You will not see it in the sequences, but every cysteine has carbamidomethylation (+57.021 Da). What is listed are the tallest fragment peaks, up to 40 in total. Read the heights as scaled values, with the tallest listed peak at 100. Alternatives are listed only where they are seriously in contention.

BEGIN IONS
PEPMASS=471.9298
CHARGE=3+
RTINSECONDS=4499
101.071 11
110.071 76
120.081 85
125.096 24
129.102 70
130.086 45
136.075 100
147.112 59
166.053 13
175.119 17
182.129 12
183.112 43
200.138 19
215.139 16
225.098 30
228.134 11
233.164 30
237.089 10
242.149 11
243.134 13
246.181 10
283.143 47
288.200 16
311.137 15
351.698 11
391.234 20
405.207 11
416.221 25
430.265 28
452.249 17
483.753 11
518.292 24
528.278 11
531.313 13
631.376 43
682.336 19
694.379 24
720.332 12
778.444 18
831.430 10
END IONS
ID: QVLEIHYTPSVK (prob. 0.99)
Chemical formula: C65H104N16O19; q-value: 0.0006; From protein: Cell adhesion molecule 2 (Cadm2, Q8BLQ9); Residues: 219-230; Organism: Mus musculus; Measured neutral mass: 1412.768 Da; Specificity: one end was not made by the enzyme
Peak identities:
immonium Y	136.075
immonium H	110.071
y_1-H2O+	129.102
y_1+	147.112
y_1-NH3+	130.086
y_4+	430.265
y_7++	416.221
y_6+	694.379
a_2+	200.138
b_4-H2O+	452.249
internal LE-CO	215.139
internal LE	243.134
y_5+	531.313
b_6-H2O++	351.698
b_2+	228.134
a_1+	101.071
y_9-H2O++	528.278
b_8-H2O++	483.753
y_7+	831.430
y_2+	246.181

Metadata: The sample analysed here came from Mus musculus. Sample conditions: material: whole brain; genotype: microglia-specific Grb2 knockout (Cx3cr1-Cre Grb2 fl/fl); health: hydrocephalus. The sample was digested using trypsin. Fragmentation by HCD; spectra measured on Q Exactive Plus.